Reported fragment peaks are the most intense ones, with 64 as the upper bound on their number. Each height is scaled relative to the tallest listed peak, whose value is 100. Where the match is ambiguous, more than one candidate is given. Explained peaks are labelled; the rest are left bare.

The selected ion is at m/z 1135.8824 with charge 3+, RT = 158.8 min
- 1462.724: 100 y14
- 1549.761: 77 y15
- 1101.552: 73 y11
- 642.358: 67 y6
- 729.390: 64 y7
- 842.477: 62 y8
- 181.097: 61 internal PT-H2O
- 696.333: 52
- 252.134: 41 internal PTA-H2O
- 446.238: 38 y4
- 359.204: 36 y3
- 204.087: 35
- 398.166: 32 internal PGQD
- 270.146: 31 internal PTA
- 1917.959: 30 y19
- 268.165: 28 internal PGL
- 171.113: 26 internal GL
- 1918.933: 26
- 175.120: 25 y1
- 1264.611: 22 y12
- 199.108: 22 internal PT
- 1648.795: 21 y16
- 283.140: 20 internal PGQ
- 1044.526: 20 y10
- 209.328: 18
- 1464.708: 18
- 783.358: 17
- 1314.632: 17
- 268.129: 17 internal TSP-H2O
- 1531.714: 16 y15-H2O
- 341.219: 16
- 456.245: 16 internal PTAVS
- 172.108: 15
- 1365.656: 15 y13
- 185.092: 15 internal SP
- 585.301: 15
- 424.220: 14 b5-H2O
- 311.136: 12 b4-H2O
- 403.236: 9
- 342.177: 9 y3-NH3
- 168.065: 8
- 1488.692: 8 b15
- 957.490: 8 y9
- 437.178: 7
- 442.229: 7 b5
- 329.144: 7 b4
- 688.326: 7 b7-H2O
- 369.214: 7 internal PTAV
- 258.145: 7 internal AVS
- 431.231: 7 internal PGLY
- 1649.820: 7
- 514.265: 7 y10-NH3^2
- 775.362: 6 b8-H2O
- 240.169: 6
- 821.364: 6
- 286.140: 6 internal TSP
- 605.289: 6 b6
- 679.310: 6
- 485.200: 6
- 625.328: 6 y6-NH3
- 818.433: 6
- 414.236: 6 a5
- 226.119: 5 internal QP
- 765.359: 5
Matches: {"SSPGLYTSPGQDGLQPTAVSPTYGSDISPVSPSR": 0.98}
Modified residues: none; Protein's organism: Felis catus

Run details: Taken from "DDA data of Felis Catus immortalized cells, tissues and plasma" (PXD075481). Sample source (organism): Felis catus. The sample: material: brain tissue; health: healthy. Cleavage enzyme: trypsin. Mass spectrometer Q Exactive HF, fragmentation HCD.